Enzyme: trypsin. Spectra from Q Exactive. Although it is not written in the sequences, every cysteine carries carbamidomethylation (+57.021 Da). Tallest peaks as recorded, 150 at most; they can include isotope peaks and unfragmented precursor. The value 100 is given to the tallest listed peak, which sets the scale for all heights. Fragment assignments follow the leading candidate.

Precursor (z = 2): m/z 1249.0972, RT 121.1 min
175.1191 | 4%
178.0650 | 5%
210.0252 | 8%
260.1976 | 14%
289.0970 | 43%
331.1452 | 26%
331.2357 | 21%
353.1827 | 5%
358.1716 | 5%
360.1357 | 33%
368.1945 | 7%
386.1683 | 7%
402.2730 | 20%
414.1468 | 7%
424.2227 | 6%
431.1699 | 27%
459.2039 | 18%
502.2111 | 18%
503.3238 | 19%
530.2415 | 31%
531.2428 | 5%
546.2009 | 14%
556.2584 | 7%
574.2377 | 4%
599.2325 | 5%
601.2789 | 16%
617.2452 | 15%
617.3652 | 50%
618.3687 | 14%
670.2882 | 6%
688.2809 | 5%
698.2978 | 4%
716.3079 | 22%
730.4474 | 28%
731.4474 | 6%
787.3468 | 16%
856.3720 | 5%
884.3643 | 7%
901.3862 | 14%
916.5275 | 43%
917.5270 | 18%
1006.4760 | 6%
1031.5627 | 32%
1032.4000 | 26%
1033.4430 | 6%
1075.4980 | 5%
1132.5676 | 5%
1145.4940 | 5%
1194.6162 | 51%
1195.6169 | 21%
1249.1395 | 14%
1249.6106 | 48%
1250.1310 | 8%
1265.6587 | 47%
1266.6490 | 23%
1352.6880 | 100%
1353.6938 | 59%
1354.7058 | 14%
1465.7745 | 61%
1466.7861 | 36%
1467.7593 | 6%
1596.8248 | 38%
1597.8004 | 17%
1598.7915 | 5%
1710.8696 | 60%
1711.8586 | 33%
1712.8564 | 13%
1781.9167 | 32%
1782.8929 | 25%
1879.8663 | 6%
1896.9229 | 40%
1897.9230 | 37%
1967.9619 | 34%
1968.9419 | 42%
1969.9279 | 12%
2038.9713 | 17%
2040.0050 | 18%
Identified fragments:
260.1976	y2 +LK
331.2357	y3 +A
402.2730	y4 +A
503.3238	y5 +T
617.3652	y6 +N
730.4474	y7 +L
916.5275	y8 +W
1031.5627	y9 +D
1194.6162	y10 +Y
1265.6587	y11 +A
1352.6880	y12 +S
1465.7745	y13 +L
1596.8248	y14 +M
1710.8696	y15 +N
1896.9229	y17 +DA
1967.9619	y18 +A
331.1452	b3 +VAC
459.2039	b4 +Q
530.2415	b5 +A
601.2789	b6 +A
716.3079	b7 +D
787.3468	b8 +A
901.3862	b9 +N
698.2978	b7-H2O
884.3643	b9-NH3
289.0970	internal-CQ
358.1716	internal-NTAA
360.1357	internal-ACQ
386.1683	internal-QAAD
431.1699	internal-ACQA
531.2428	b5 13C
618.3687	y6 13C
731.4474	y7 13C
917.5270	y8 13C
1195.6169	y10 13C
1353.6938	y12 13C
1354.7058	y12 13C2
1466.7861	y13 13C
1711.8586	y15 13C
1712.8564	y15 13C2
1897.9230	y17 13C
Assignment: VACQAADANMLSAYDWLNTAALK
Assignment confidence: 0.99
Modified residues: only the fixed ones
Chemical formula: C108H169N29O35S2
Precursor error: +0.8 ppm
Bonds covered: 19 of 22
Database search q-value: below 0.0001